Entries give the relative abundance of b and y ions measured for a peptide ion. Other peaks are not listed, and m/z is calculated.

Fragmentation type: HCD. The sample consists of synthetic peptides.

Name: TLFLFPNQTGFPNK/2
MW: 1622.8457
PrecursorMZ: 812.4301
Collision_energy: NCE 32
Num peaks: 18
147.113 40 y1
215.139 579 b2
261.156 280 y2
358.208 330 y3
362.207 619 b3
475.292 100 b4
501.754 140 y9^2+
505.277 60 y4
562.298 110 y5
575.288 100 y10^2+
622.360 20 b5
663.346 100 y6
791.405 40 y7
905.448 90 y8
1002.500 999 y9
1149.569 360 y10
1262.653 120 y11
1409.721 70 y12

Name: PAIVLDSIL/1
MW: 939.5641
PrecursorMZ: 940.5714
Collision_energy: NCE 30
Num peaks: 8
169.097 440 b2
282.181 999 b3
381.250 859 b4
494.334 240 b5
560.329 10 y5
609.361 340 b6
696.393 220 b7
809.477 30 b8

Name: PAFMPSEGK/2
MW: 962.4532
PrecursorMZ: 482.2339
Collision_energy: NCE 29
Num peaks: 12
147.113 80 y1
169.097 519 b2
204.134 150 y2
316.166 400 b3
333.177 60 y3
420.209 60 y4
447.206 60 b4
517.262 999 y5
631.291 20 b6
648.302 310 y6
795.371 599 y7
866.408 529 y8

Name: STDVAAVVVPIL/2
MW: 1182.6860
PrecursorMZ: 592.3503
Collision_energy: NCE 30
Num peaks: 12
132.102 280 y1
189.087 60 b2
245.186 230 y2
304.114 130 b3
342.239 999 y3
403.182 100 b4
441.307 150 y4
474.219 90 b5
545.257 220 b6
644.325 250 b7
743.393 270 b8
842.462 140 b9

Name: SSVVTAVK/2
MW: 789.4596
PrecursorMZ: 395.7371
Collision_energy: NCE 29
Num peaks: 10
147.113 210 y1
175.071 380 b2
246.181 210 y2
274.140 70 b3
308.705 30 y6^2+
317.218 160 y3
418.266 579 y4
517.334 999 y5
616.403 729 y6
703.435 180 y7

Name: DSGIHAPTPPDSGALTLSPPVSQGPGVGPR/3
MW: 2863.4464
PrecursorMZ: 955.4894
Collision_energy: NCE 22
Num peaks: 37
329.193 80 y3
525.788 20 y11^2+
574.315 999 y12^2+
581.268 40 b6
582.336 20 y6
616.781 20 b13^2+
617.831 150 y13^2+
639.357 50 y7
652.299 140 b14^2+
674.373 30 y14^2+
708.841 130 b15^2+
724.896 30 y15^2+
759.365 250 b16^2+
767.416 30 y8
779.368 100 b8
815.907 120 b17^2+
854.448 50 y9
859.423 539 b18^2+
907.950 30 b19^2+
1006.010 20 b21^2+
1043.550 20 y22^2+
1049.526 10 b22^2+
1050.569 90 y11
1088.501 20 b11
1113.556 10 b23^2+
1142.066 10 b24^2+
1142.600 10 y24^2+
1147.622 809 y12
1234.654 330 y13
1268.638 30 b27^2+
1303.591 50 b14
1347.738 60 y14
1416.675 50 b15
1448.786 40 y15
1517.723 20 b16
1630.807 50 b17
1717.839 180 b18

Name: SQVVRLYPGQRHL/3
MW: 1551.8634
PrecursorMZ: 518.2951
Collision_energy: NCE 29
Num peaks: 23
132.102 30 y1
216.098 330 b2
269.161 20 y2
277.164 10 y4^2+
285.672 80 b5^2+
315.166 50 b3
342.214 60 b6^2+
354.201 360 y6^2+
423.745 20 b7^2+
425.262 20 y3
435.733 20 y7^2+
553.320 40 y4
570.336 110 b5
610.342 120 y5
619.859 320 y10^2+
642.862 30 b11^2+
669.394 999 y11^2+
683.420 190 b6
707.395 529 y6
711.392 50 b12^2+
733.423 40 y12^2+
846.483 120 b7
870.458 20 y7

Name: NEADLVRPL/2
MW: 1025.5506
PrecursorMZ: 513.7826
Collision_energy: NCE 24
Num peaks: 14
229.155 170 y2
244.093 599 b2
315.130 200 b3
385.256 260 y3
399.709 30 b7^2+
430.157 110 b4
448.235 10 b8^2+
484.324 310 y4
543.241 60 b5
597.408 180 y5
642.309 40 b6
712.435 559 y6
783.472 999 y7
798.410 170 b7

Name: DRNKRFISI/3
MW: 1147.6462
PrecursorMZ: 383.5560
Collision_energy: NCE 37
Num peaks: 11
132.102 529 y1
219.134 200 y2
272.135 130 b2
335.691 999 b5^2+
386.178 70 b3
409.225 270 b6^2+
465.767 100 b7^2+
509.283 80 b8^2+
514.273 140 b4
670.374 30 b5
817.443 20 b6

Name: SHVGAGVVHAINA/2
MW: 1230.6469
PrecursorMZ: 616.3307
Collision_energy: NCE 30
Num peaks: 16
204.098 100 y2
225.098 999 b2
324.167 380 b3
422.725 370 b9^2+
458.243 629 b10^2+
509.247 110 b6
514.785 150 b11^2+
525.278 110 y5
571.807 280 b12^2+
608.315 170 b7
707.383 140 b8
780.436 130 y8
844.442 140 b9
908.495 370 y10
915.480 130 b10
1007.563 330 y11

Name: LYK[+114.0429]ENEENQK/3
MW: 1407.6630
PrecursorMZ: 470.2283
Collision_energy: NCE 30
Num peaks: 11
147.113 320 y1
275.171 150 y2
277.155 300 b2
389.214 749 y3
446.214 60 b6^2+
518.257 999 y4
566.765 300 y8^2+
647.299 529 y5
648.297 619 y9^2+
761.342 360 y6
890.385 340 y7

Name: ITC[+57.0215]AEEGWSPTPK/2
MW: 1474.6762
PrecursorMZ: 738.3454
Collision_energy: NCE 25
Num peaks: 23
147.113 30 y1
215.139 410 b2
244.166 440 y2
345.213 50 y3
375.170 160 b3
442.266 360 y4
446.207 180 b4
529.298 729 y5
575.249 140 b5
631.280 999 y11^2+
681.803 440 y12^2+
704.292 120 b6
715.377 200 y6
761.313 70 b7
772.399 719 y7
901.441 569 y8
947.393 130 b8
1030.484 629 y9
1034.425 70 b9
1101.521 599 y10
1232.525 50 b11
1261.552 539 y11
1362.599 100 y12

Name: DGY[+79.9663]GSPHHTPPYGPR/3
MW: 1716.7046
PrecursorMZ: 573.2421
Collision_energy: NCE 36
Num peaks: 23
173.056 80 b2
175.119 30 y1
272.172 20 y2
295.158 100 y5^2+
329.193 70 y3
343.685 300 y6^2+
416.085 80 b3
462.738 50 y8^2+
473.107 20 b4
492.257 100 y4
531.267 70 y9^2+
560.139 10 b5
579.794 90 y10^2+
589.309 420 y5
651.821 90 y12^2+
686.362 999 y6
773.335 50 y13^2+
787.410 370 y7
794.250 50 b7
801.846 10 y14^2+
924.469 290 y8
931.309 20 b8
1061.528 50 y9

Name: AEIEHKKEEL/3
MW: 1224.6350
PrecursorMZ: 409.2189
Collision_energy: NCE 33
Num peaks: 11
132.102 390 y1
201.087 579 b2
261.145 40 y2
392.222 999 y6^2+
456.743 619 y7^2+
513.285 859 y8^2+
518.282 549 y4
577.806 420 y9^2+
646.377 679 y5
783.436 659 y6
912.479 350 y7